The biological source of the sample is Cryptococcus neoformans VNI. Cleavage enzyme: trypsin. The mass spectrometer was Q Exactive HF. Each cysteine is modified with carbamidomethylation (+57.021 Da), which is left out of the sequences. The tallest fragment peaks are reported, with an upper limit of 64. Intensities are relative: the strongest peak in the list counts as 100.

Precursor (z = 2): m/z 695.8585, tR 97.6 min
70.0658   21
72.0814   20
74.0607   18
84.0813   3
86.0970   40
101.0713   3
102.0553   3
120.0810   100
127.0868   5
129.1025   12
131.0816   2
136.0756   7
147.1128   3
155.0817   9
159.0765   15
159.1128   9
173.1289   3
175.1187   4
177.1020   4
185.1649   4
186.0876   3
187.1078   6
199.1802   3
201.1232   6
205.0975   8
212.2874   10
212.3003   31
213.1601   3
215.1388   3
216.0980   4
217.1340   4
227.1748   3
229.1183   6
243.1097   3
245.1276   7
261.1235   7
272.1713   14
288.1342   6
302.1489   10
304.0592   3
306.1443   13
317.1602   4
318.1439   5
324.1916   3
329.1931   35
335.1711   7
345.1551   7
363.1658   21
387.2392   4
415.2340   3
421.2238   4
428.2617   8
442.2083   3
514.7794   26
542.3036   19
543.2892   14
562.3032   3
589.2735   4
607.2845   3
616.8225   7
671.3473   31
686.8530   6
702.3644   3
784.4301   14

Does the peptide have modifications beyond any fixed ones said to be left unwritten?
Nope.

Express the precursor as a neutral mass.
Taking the proton mass 1.00728 off the m/z and then multiplying by 2 gives 1389.702 Da.

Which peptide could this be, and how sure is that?
TGFGPFLENVGPR (confidence 99%)

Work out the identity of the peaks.
120.0810: Imm-F
86.0970: Imm-L/I
329.1931: y3
671.3473: y6
514.7794: y9(2+)
70.0658: Imm-P
363.1658: b4
72.0814: Imm-V
542.3036: y5
74.0607: a1
159.0765: b2
784.4301: y7
543.2892: y10(2+)
272.1713: y2
306.1443: b3
302.1489: internal-FGP
155.0817: internal-GP
428.2617: y4
205.0975: internal-GF
335.1711: a4
616.8225: y11(2+)
245.1276: internal-PF
345.1551: b4-H2O
686.8530: precursor-H2O(2+)
288.1342: b3-H2O
127.0868: internal-GP-CO
175.1187: y1
589.2735: b6-H2O
177.1020: internal-GF-CO
217.1340: internal-PF-CO
702.3644: b7-H2O
442.2083: b5-H2O
415.2340: internal-GPFL
102.0553: Imm-E
607.2845: b6
131.0816: a2

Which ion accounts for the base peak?
Ion: Imm-F. m/z: 120.0810. Corresponds to the immonium ion of phenylalanine.